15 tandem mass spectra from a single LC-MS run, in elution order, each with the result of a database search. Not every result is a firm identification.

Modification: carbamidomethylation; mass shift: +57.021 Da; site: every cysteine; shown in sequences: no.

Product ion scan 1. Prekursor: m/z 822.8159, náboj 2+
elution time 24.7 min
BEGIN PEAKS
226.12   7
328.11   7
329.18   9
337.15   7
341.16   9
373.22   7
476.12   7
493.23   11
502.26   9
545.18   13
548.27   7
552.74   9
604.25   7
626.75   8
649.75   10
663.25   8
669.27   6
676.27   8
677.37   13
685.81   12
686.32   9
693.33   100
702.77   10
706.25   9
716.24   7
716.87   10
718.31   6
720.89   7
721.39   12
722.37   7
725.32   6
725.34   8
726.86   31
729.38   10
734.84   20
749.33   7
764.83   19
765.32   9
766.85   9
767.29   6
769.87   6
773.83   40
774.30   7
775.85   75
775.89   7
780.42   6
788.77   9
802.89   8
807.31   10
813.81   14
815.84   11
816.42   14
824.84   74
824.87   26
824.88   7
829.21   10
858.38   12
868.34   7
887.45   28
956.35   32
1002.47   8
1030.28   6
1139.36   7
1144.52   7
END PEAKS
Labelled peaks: [(373.22, "y_3 +TPR"), (502.26, "y_4 +E"), (729.38, "y_6 +NL"), (816.42, "y_7 +S"), (887.45, "y_8 +A"), (1002.47, "y_9 +D"), (829.21, "b_8"), (1030.28, "b_10 +SN"), (493.23, "y_9-NH3++"), (545.18, "b_6-H3PO4"), (773.83, "prec-H3PO4++"), (813.81, "prec-H2O++")]
Top hit: GSDS[Phospho]DTDASNLETPR
Match confidence: tentative, 55%
Next best: GSDSDT[Phospho]DASNLETPR [doubtful, 25%]; GS[Phospho]DSDTDASNLETPR [doubtful, 15%]
Too few site-determining ions to place the modification firmly.

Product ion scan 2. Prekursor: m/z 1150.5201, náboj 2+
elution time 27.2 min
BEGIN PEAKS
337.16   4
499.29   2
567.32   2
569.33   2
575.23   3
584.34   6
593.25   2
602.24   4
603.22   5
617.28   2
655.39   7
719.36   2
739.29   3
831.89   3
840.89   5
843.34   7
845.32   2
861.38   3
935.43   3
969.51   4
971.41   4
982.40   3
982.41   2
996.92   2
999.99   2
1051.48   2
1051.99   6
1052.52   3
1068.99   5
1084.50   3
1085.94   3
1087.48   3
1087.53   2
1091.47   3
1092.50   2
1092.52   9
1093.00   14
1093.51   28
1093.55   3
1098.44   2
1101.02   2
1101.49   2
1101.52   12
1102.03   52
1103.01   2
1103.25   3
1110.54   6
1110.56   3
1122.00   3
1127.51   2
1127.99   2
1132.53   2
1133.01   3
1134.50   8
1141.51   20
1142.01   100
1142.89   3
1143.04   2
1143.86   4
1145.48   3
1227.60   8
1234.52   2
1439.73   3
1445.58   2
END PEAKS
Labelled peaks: [(584.34, "y_6"), (655.39, "y_7 +A"), (969.51, "y_11"), (1227.60, "y_13 +EE"), (840.89, "y_18++"), (861.38, "b_8"), (1445.58, "b_14"), (567.32, "y_6-NH3"), (831.89, "y_18-H2O++"), (602.24, "b_5-H2O"), (603.22, "b_5-NH3"), (843.34, "b_8-H2O"), (617.28, "b_12-H3PO4++"), (1101.52, "prec-H3PO4++"), (1141.51, "prec-H2O++"), (1142.01, "prec-NH3++")]
Top hit: QRS[Phospho]PAPGSPDEEGGAEAPAAGIR
Match confidence: fairly confident, 85%
Next best: another sequence or form [doubtful, 15%]

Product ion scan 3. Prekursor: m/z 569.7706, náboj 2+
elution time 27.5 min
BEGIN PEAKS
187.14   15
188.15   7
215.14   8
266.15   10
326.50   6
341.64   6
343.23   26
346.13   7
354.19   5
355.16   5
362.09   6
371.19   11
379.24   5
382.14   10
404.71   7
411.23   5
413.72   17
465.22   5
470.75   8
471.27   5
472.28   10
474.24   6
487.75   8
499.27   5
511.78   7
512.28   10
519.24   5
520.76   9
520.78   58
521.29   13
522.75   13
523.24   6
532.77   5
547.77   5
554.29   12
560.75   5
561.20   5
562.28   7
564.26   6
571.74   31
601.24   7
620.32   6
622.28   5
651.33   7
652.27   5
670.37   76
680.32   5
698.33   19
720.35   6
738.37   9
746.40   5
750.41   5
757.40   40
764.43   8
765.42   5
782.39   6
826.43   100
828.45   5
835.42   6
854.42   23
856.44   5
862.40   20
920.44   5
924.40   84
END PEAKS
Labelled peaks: [(343.23, "y_3 +PVK"), (472.28, "y_4 +E"), (670.37, "y_6 +PT"), (757.40, "y_7 +S"), (924.40, "y_8 +S[Phospho]"), (215.14, "b_2 +TL"), (382.14, "b_3 +S[Phospho]"), (826.43, "y_8-H3PO4"), (413.72, "y_8-H3PO4++"), (371.19, "b_4-H3PO4"), (698.33, "b_7-H3PO4"), (187.14, "a_2"), (520.78, "prec-H3PO4++")]
Top hit: TLS[Phospho]SPTEPVK
Match confidence: fairly confident, 85%
Next best: TLSS[Phospho]PTEPVK [doubtful, 10%]
Too few site-determining ions to place the modification firmly.

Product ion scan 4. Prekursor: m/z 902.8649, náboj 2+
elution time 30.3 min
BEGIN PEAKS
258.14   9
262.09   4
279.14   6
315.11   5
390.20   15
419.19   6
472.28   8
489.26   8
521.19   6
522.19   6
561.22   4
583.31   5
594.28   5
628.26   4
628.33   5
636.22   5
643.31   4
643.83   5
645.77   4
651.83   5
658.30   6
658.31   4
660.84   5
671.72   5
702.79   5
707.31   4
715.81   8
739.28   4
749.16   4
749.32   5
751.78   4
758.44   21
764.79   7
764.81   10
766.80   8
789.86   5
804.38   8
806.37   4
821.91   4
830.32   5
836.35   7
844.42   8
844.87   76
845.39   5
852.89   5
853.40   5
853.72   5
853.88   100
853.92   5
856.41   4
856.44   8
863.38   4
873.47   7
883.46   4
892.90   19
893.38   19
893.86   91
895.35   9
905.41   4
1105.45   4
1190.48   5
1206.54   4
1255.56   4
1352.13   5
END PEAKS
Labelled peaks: [(390.20, "y_3 +NEK"), (489.26, "y_4 +V"), (758.44, "y_6 +RL"), (873.47, "y_7 +D"), (707.31, "y_11++"), (764.81, "y_12++ +D"), (521.19, "b_4"), (636.22, "b_5 +D"), (258.14, "y_2-H2O"), (856.44, "y_7-NH3"), (658.31, "y_11-H3PO4++"), (715.81, "y_12-H3PO4++"), (853.88, "prec-H3PO4++"), (893.86, "prec-H2O++")]
Top hit: EFDEDS[Phospho]EDRLVNEK
Match confidence: confident, 99%
Next best: -

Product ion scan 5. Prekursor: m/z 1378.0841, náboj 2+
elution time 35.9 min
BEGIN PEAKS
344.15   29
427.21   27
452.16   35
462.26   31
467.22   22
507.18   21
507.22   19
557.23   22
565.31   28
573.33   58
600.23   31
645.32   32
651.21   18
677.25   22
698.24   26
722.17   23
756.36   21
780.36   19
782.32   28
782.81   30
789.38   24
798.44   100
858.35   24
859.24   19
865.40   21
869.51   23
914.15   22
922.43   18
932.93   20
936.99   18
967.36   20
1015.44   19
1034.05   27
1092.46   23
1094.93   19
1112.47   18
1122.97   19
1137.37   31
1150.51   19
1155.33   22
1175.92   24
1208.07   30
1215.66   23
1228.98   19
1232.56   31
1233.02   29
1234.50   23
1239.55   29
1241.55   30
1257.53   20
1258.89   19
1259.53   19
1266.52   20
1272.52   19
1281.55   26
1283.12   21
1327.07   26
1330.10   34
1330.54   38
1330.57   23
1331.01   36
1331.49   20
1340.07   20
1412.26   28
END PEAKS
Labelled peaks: [(462.26, "y_4"), (798.44, "y_8"), (1150.51, "y_22++"), (600.23, "b_6"), (782.32, "b_8-H2O")]
Top hit: DQPDGSSLSPAQS[Phospho]PSQS[Phospho]QPPAASSLR
Match confidence: doubtful, 20%
Next best: DQPDGSSLSPAQS[Phospho]PS[Phospho]QSQPPAASSLR [doubtful, 5%]; DQPDGSSLS[Phospho]PAQSPSQS[Phospho]QPPAASSLR [doubtful, 5%]; DQPDGSSLS[Phospho]PAQS[Phospho]PSQSQPPAASSLR [doubtful, 5%]; another sequence or form [leaning, 65%]
Too few site-determining ions to place the modification firmly.

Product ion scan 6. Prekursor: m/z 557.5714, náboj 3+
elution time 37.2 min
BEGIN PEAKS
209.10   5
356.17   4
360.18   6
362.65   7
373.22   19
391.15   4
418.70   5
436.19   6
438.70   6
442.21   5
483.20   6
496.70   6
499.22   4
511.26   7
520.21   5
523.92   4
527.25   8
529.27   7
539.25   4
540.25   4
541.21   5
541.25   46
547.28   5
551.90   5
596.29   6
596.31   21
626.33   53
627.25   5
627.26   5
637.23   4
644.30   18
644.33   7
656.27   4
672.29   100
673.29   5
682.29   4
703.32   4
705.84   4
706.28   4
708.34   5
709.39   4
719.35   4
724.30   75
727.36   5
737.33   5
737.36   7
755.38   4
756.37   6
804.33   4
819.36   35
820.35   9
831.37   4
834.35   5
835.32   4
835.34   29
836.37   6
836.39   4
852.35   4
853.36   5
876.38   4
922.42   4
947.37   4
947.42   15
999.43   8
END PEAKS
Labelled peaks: [(373.22, "y_3 +PTR"), (627.25, "y_5 +SS[Phospho]"), (724.30, "y_6 +P"), (362.65, "y_6++"), (852.35, "y_7 +Q"), (999.43, "y_8 +F"), (209.10, "b_2 +AH"), (356.17, "b_3 +F"), (541.25, "b_5 +NA"), (672.29, "b_6 +M"), (819.36, "b_7 +F"), (947.42, "b_8 +Q"), (529.27, "y_5-H3PO4"), (626.33, "y_6-H3PO4"), (706.28, "y_6-H2O"), (834.35, "y_7-H2O"), (835.34, "y_7-NH3"), (644.30, "a_6"), (551.90, "prec-NH3+++")]
Top hit: AHFNAMFQPSS[Phospho]PTR
Match confidence: fairly confident, 90%
Next best: AHFNAMFQPS[Phospho]SPTR [doubtful, 10%]
Too few site-determining ions to place the modification firmly.

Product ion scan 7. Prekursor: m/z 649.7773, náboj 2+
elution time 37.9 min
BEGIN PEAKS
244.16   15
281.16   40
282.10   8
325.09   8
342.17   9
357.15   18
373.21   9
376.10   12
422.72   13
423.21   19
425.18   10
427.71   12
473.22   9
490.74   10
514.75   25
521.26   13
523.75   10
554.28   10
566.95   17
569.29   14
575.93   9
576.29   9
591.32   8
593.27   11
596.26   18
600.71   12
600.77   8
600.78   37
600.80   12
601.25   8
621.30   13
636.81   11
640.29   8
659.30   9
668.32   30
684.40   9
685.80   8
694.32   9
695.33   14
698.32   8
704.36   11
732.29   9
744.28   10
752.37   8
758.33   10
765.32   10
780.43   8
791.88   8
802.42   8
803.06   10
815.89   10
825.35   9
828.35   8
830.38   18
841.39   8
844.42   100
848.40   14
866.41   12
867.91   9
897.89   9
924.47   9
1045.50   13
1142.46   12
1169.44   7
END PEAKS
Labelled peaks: [(244.16, "y_2 +PK"), (373.21, "y_3 +E"), (844.42, "y_7"), (1142.46, "y_9 +S[Phospho]M")]
Top hit: GVS[Phospho]MPNM[Oxidation]LEPK
Match confidence: fairly confident, 90%
Next best: -

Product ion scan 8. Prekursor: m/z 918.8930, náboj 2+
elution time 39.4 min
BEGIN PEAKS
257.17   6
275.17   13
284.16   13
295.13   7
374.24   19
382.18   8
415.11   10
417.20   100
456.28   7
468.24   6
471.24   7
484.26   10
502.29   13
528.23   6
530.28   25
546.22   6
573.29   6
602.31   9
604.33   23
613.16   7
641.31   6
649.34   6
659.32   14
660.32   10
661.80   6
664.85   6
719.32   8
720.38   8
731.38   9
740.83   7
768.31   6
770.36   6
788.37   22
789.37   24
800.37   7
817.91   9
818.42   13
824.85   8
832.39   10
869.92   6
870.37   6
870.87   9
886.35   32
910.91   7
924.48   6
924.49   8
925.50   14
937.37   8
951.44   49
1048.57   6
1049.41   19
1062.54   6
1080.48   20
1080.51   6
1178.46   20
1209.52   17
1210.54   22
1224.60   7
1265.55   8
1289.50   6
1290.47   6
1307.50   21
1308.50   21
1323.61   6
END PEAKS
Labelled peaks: [(374.24, "y_3 +VQK"), (604.33, "y_5 +TE"), (886.35, "y_7 +S[Phospho]D"), (1049.41, "y_8 +Y"), (1178.46, "y_9 +E"), (1307.50, "y_10 +E"), (768.31, "y_12++ +DI"), (824.85, "y_13++ +L"), (417.20, "b_4"), (530.28, "b_5 +I"), (659.32, "b_6 +E"), (788.37, "b_7 +E"), (951.44, "b_8 +Y"), (1080.48, "y_9-H3PO4"), (1209.52, "y_10-H3PO4"), (1289.50, "y_10-H2O"), (1290.47, "y_10-NH3"), (661.80, "y_11-H3PO4++"), (719.32, "y_12-H3PO4++"), (284.16, "b_3-H2O"), (641.31, "b_6-H2O"), (770.36, "b_7-H2O"), (502.29, "a_5"), (1308.50, "y_10 isotope")]
Top hit: TSLDIEEYS[Phospho]DTEVQK
Match confidence: confident, 98%
Next best: -

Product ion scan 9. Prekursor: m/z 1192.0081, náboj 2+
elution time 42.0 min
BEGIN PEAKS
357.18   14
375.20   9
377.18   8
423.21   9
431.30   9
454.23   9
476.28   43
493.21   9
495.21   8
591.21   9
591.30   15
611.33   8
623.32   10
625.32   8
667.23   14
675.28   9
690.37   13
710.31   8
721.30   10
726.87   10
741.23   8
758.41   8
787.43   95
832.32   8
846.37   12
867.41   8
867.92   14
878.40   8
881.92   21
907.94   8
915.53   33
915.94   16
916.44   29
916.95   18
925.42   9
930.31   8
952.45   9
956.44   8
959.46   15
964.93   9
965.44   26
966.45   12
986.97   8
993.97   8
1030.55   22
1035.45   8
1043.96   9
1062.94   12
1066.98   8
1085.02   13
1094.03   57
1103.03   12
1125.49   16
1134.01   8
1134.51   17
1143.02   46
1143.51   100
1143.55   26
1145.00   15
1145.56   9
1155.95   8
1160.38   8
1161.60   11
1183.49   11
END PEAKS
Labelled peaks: [(476.28, "y_4"), (591.30, "y_5 +D"), (690.37, "y_6 +V"), (787.43, "y_7 +P"), (915.53, "y_8 +K"), (1030.55, "y_9 +D"), (1161.60, "y_10 +M"), (964.93, "y_17++"), (623.32, "y_11-NH3++"), (867.41, "y_16-H3PO4++"), (915.94, "y_17-H3PO4++"), (956.44, "y_17-NH3++"), (357.18, "b_4-H3PO4"), (454.23, "b_5-H3PO4"), (1143.02, "prec-H3PO4++"), (1183.49, "prec-NH3++"), (667.23, "PSVSS[Phospho]E internal"), (916.44, "y_17-H3PO4++ isotope"), (1143.51, "prec-H3PO4++ isotope")]
Top hit: SISS[Phospho]PSVSS[Phospho]ETMDKPVDLSTR
Match confidence: doubtful, 15%
Next best: SISS[Phospho]PS[Phospho]VSSETMDKPVDLSTR [doubtful, 10%]; S[Phospho]ISSPS[Phospho]VSSETMDKPVDLSTR [doubtful, 10%]; SISS[Phospho]PSVSSET[Phospho]MDKPVDLSTR [doubtful, 10%]; another sequence or form [tentative, 55%]
Too few site-determining ions to place the modification firmly.

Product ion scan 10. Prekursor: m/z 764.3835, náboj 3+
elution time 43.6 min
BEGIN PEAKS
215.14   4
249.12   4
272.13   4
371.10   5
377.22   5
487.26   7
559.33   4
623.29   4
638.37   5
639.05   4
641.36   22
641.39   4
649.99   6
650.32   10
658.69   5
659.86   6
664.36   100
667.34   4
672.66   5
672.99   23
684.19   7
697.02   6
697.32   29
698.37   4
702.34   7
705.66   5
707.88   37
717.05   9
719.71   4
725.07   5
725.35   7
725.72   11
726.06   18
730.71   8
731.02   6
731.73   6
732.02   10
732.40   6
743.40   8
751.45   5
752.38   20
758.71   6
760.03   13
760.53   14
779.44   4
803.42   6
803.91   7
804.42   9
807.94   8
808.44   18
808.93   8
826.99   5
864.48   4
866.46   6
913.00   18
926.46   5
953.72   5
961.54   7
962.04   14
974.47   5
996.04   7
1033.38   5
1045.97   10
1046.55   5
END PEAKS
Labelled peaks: [(487.26, "y_5"), (752.38, "y_7 +HQ"), (707.88, "y_13++"), (807.94, "y_15++ +SI"), (864.48, "y_16++ +L"), (913.00, "y_17++ +P"), (961.54, "y_18++ +P"), (641.36, "y_18+++"), (697.02, "y_19+++ +S[Phospho]"), (730.71, "y_20+++ +T"), (974.47, "b_9"), (996.04, "y_19-H3PO4++"), (1046.55, "y_20-H3PO4++"), (272.13, "b_3-H3PO4"), (779.44, "b_8-H3PO4"), (731.73, "prec-H3PO4+++"), (758.71, "prec-NH3+++"), (962.04, "y_18++ isotope")]
Top hit: TTS[Phospho]PPLSIPTTHLIHQPAGSR
Match confidence: fairly confident, 85%
Next best: T[Phospho]TSPPLSIPTTHLIHQPAGSR [doubtful, 5%]; TT[Phospho]SPPLSIPTTHLIHQPAGSR [doubtful, 5%]
Too few site-determining ions to place the modification firmly.

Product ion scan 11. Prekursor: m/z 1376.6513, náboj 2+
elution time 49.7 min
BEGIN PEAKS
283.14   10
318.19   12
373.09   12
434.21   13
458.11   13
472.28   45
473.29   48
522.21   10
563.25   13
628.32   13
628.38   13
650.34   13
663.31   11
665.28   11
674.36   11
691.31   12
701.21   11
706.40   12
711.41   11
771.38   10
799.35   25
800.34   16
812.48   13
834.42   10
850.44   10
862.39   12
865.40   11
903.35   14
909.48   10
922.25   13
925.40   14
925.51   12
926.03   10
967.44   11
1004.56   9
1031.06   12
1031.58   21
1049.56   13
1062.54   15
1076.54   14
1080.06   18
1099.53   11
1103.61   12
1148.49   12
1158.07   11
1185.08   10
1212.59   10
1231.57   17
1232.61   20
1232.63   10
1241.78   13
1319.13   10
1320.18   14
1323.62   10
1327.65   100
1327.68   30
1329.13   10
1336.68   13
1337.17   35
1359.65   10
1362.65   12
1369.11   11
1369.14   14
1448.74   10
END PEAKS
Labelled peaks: [(472.28, "y_4"), (812.48, "y_7 +PSR"), (1232.61, "y_11"), (1080.06, "y_20++"), (1327.68, "y_12-H2O"), (1031.06, "y_20-H3PO4++"), (1327.65, "prec-H3PO4++")]
Top hit: SSSCGDTELLGQATLPVGS[Phospho]PSRPLSR
Match confidence: tentative, 55%
Next best: another sequence or form [tentative, 45%]

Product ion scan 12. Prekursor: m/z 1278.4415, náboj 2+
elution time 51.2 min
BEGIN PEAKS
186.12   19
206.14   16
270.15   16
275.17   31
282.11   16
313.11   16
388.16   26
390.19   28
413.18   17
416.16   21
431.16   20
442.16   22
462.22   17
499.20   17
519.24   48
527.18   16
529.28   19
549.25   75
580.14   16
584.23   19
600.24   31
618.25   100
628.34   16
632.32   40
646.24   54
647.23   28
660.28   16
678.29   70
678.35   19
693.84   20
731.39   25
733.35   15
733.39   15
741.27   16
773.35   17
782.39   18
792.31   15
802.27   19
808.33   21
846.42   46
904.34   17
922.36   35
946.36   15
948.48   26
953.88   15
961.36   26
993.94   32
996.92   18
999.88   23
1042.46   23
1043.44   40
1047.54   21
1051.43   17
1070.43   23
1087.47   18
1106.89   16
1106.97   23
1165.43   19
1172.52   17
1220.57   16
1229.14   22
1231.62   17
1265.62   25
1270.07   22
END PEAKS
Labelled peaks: [(462.22, "y_4"), (549.25, "y_5 +S"), (678.29, "y_6 +E"), (922.36, "y_8 +DE"), (646.24, "b_6"), (961.36, "b_8 +EW"), (186.12, "y_2-H2O"), (660.28, "y_6-H2O"), (904.34, "y_8-H2O"), (1051.43, "y_9-H2O"), (999.88, "y_16-H3PO4++"), (442.16, "b_5-H2O"), (618.25, "a_6"), (416.16, "DGGW internal")]
Top hit: TEDGGWEWS[Phospho]DDEFDEESEEGK
Match confidence: fairly confident, 90%
Next best: -

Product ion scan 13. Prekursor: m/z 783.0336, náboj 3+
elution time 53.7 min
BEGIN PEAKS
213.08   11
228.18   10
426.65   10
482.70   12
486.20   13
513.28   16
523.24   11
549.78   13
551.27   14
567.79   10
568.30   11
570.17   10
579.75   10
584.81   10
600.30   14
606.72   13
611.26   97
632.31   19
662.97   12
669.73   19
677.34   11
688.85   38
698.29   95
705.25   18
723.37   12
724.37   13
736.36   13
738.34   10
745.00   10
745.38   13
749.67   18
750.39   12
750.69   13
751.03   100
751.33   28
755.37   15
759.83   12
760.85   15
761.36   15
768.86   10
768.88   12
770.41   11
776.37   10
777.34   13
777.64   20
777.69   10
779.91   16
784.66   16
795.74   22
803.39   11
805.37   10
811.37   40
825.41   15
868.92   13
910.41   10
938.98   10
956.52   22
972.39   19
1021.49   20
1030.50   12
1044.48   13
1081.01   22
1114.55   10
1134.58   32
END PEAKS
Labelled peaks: [(611.26, "y_5"), (698.29, "y_6 +S"), (811.37, "y_7 +L"), (486.20, "y_8++ +C"), (1021.49, "b_9"), (1134.58, "b_10 +L"), (567.79, "b_10++"), (688.85, "b_12++ +LE"), (768.88, "b_13++ +C"), (825.41, "b_14++ +L"), (868.92, "b_15++ +S"), (213.08, "y_3-H2O++"), (513.28, "y_5-H3PO4"), (600.30, "y_6-H3PO4"), (777.34, "y_13-NH3++"), (750.39, "prec-H3PO4+++")]
Top hit: IIGVHQEDELLECLSPATS[Phospho]R
Match confidence: tentative, 60%
Next best: IIGVHQEDELLECLSPAT[Phospho]SR [doubtful, 25%]
Too few site-determining ions to place the modification firmly.

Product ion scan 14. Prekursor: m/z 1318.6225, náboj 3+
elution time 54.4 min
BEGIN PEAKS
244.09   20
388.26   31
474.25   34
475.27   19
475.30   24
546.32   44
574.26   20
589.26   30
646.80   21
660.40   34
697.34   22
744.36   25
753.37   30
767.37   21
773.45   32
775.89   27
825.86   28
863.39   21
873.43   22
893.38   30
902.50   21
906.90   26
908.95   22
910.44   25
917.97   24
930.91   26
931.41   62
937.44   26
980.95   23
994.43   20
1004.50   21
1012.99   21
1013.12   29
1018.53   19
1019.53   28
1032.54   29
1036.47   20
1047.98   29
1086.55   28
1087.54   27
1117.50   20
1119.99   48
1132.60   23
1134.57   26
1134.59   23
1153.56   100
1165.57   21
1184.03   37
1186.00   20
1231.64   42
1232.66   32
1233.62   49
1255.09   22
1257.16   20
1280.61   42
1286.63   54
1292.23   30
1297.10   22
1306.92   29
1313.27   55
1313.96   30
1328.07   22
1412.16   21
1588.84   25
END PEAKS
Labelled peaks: [(388.26, "y_3 +LQK"), (546.32, "y_5 +AS"), (773.45, "y_7 +NI"), (902.50, "y_8 +E"), (1132.60, "y_10 +TE"), (1231.64, "y_11 +V"), (1588.84, "y_15"), (1153.56, "y_21++"), (474.25, "b_8++"), (1018.53, "b_9 +A"), (1233.62, "b_11 +SQ"), (930.91, "b_16++"), (1087.54, "b_10-H2O"), (775.89, "b_14-H3PO4++"), (1012.99, "b_18-H3PO4++"), (589.26, "PDVYN internal")]
Top hit: LPLQQHETASQTS[Phospho]FPDVYNEGTQAVTEENIASLQK
Match confidence: tentative, 60%
Next best: LPLQQHETASQT[Phospho]SFPDVYNEGTQAVTEENIASLQK [doubtful, 15%]; LPLQQHETAS[Phospho]QTSFPDVYNEGTQAVTEENIASLQK [doubtful, 10%]
Too few site-determining ions to place the modification firmly.

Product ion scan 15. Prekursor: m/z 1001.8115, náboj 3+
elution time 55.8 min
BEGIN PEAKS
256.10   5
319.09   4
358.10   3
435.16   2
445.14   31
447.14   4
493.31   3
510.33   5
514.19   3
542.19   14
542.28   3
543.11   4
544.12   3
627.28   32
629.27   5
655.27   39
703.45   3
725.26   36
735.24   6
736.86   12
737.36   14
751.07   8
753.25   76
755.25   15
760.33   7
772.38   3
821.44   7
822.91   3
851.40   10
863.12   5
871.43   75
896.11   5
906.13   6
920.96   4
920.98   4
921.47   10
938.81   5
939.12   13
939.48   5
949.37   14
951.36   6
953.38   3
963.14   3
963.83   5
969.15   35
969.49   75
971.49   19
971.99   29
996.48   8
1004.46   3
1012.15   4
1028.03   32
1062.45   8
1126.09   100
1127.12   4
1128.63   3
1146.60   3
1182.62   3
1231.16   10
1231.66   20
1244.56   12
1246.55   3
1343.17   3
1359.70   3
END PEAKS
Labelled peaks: [(542.28, "y_11++"), (736.86, "y_14++ +PYE"), (772.38, "y_15++ +A"), (822.91, "y_16++ +T"), (871.43, "y_17++ +P"), (920.98, "y_18++ +V"), (971.49, "y_19++ +T"), (1028.03, "y_20++ +L"), (1126.09, "y_22++ +PV"), (1182.62, "y_23++ +I"), (1231.16, "y_24++ +P"), (1343.17, "y_26++ +GS[Phospho]"), (319.09, "b_2 +[Acetyl]-M[Oxidation]E"), (543.11, "b_4 +GS[Phospho]"), (753.25, "b_6 +PI"), (949.37, "b_8 +PV"), (1062.45, "b_9 +L"), (1244.56, "b_22++"), (358.10, "b_3-H2O"), (445.14, "b_4-H3PO4"), (542.19, "b_5-H3PO4"), (655.27, "b_6-H3PO4"), (735.24, "b_6-H2O"), (851.40, "b_8-H3PO4"), (725.26, "a_6"), (969.15, "prec-H3PO4+++"), (435.16, "GS[Phospho]PI internal"), (737.36, "y_14++ isotope"), (969.49, "prec-H3PO4+++ isotope"), (971.99, "y_19++ isotope"), (1231.66, "y_24++ isotope")]
Top hit: [Acetyl]-M[Oxidation]EGS[Phospho]PIPVLTVPTAPYEDQRPAGGGGLR
Match confidence: fairly confident, 90%
Next best: -

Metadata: Species sampled: Homo sapiens. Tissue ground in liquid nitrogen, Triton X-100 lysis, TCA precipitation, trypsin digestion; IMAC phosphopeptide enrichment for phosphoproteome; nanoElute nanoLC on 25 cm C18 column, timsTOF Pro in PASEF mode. The proteins were cleaved with trypsin.